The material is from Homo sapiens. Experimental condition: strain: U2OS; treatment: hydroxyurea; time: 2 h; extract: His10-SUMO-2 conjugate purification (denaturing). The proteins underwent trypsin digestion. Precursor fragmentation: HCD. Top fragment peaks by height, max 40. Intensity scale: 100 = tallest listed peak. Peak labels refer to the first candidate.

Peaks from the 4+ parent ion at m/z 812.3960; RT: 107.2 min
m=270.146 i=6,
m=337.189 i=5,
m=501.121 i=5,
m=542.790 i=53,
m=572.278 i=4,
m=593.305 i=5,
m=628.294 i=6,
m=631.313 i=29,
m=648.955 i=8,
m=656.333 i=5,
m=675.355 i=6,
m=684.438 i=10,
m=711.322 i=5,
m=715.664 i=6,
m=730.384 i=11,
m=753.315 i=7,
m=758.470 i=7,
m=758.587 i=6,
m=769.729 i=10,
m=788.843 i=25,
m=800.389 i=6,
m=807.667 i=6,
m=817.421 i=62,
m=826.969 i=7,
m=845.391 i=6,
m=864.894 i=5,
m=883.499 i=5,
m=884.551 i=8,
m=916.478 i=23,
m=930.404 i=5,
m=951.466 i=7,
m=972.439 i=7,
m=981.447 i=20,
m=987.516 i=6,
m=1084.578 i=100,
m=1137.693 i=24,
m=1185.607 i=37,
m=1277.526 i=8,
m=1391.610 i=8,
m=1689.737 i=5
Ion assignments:
ion	m/z
y(5)	631.313
y(6)	730.384
y(7)	817.421
y(8)	916.478
y(9)	987.516
y(10)	1084.578
y(10)(2+)	542.790
y(11)	1185.607
y(11)(2+)	593.305
b(10)	1277.526
b(12)(2+)	753.315
b(13)(2+)	788.843
b(14)	1689.737
b(14)(2+)	845.391
b(17)(2+)	981.447
y(7)-NH3	800.389
b(17)-H2O(2+)	972.439
int TPA	270.146
Best hit: FSDNYYRAEMIDALANSVTPAVSVNNEVR isolated at M+1
Posterior probability: 0.90
Modified residues: none | Molecular formula: C140H217N39O48S | Explained intensity: 72% | Bonds covered: 12 of 28 | From protein: Transcription initiation factor TFIID subunit 2 (TAF2, Q6P1X5)